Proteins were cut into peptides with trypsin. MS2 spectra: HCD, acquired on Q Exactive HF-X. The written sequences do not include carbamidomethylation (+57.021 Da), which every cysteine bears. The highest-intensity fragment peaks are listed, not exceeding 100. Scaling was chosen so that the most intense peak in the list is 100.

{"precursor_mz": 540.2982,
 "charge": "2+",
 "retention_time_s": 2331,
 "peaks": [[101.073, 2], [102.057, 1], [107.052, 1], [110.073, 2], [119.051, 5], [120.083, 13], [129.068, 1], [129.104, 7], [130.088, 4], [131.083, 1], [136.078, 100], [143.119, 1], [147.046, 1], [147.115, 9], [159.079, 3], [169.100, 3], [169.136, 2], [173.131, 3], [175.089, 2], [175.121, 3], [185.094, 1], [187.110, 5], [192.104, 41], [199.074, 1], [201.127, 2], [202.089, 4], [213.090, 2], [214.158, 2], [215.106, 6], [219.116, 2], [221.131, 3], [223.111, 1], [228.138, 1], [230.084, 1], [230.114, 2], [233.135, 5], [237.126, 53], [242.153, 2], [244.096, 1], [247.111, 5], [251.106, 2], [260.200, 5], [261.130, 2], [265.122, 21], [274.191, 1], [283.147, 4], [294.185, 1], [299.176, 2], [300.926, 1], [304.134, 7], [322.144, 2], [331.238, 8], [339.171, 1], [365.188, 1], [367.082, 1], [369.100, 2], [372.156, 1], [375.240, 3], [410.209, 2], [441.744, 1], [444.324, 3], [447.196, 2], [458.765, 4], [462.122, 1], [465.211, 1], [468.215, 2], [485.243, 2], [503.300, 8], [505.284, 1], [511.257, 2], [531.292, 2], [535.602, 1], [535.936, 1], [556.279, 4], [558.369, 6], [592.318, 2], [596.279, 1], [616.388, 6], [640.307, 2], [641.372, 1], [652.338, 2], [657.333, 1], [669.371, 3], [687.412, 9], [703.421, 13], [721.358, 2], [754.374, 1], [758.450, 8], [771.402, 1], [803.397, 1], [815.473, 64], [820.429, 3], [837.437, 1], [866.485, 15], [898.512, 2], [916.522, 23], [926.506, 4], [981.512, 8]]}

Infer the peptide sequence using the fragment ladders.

The precursor sits at m/z 540.2982 with charge 2+, so the neutral mass is 1078.582 Da.

y ladder, starting at 19.018 for water plus a proton, read from the C-terminus:
y1 147.115: +128.097 = K
y2 260.200: +113.085 = L/I
y3 331.238: +71.038 = A
y4 444.324: +113.086 = L/I
y5 558.369: +114.045 = N
y6 687.412: +129.043 = E
y7 758.450: +71.038 = A
y8 815.473: +57.023 = G
y9 916.522: +101.049 = T
Whole peptide (MH+) minus the last y ion: 163.07 = Y

Beginning at a proton (1.007), read the b ions from the N-terminus:
b2 265.122: +264.115 = a gap consistent with T + Y
b3 322.144: +57.022 = G

The peptide that matches is YTGAENLALK, with a calculated mass of 1078.566 Da. The steps do not tell L from I, so the letters chosen there are not shown by the ladders.

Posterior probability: 99%
Identified fragments:
* 147.115 = y1
* 260.200 = y2
* 331.238 = y3
* 444.324 = y4
* 558.369 = y5
* 687.412 = y6
* 758.450 = y7
* 815.473 = y8
* 916.522 = y9
* 458.765 = y9++
* 265.122 = b2
* 322.144 = b3
* 129.104 = y1-H2O
* 130.088 = y1-NH3
* 898.512 = y9-H2O
* 247.111 = b2-H2O
* 304.134 = b3-H2O
* 237.126 = a2
* 531.292 = p-H2O++
* 101.073 = int(GA-CO)
* 129.068 = int(GA)
* 131.083 = int(TG-CO)
* 159.079 = int(TG)
* 228.138 = int(NL)
* 230.114 = int(TGA)
* 244.096 = int(EN)
* 299.176 = int(NLA)
* 372.156 = int(GAEN)
* 102.057 = immonium E
* 136.078 = immonium Y
Likely also present: M(+15.99)IVESPNFK, charge 2, m/z 540.78; its peaks: b2 261.130, y2 294.185, y4 505.284, y5 592.318, y6 721.358, y7 820.429